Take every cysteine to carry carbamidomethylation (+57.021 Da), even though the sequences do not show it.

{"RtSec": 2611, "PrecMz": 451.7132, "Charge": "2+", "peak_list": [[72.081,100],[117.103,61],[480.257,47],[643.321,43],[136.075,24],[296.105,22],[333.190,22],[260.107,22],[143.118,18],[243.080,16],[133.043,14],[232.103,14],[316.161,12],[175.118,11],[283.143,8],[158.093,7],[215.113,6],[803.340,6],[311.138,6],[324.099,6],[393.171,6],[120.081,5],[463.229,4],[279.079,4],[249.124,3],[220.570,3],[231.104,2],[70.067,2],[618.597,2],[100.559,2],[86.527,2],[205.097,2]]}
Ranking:
#1 VCYFTGR (near certain)
Elemental formula: C40H59N11O11S | Monoisotopic mass: 901.4116 Da | Error: +0.2 ppm | Share of listed intensity explained: 74% | Bonds covered: 5 of 6 | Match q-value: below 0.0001 | Protein: Large ribosomal subunit protein bL28 (rpmB, P66155) | Organism: Streptococcus pneumoniae | Neutral mass: 901.412 Da | Residues whose order the peaks leave open: T5-G6
Ion assignments: 72.08 [immonium V], 480.26 [y4], 643.32 [y5], 136.08 [immonium Y], 296.11 [int. CY-CO], 333.19 [y3], 260.11 [b2], 133.04 [immonium C(cam)], 316.16 [y3-NH3], 175.12 [y1], 283.14 [int. YF-CO], 158.09 [y1-NH3], 215.11 [y2-NH3], 803.34 [y6], 311.14 [int. YF], 324.10 [int. CY], 393.17 [y6-H2O++], 120.08 [immonium F], 463.23 [y4-NH3], 249.12 [int. FT]

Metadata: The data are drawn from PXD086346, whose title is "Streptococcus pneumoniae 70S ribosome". Taxon: Streptococcus pneumoniae TIGR4. Digestion enzyme: trypsin. The mass spectrometer was Q Exactive HF.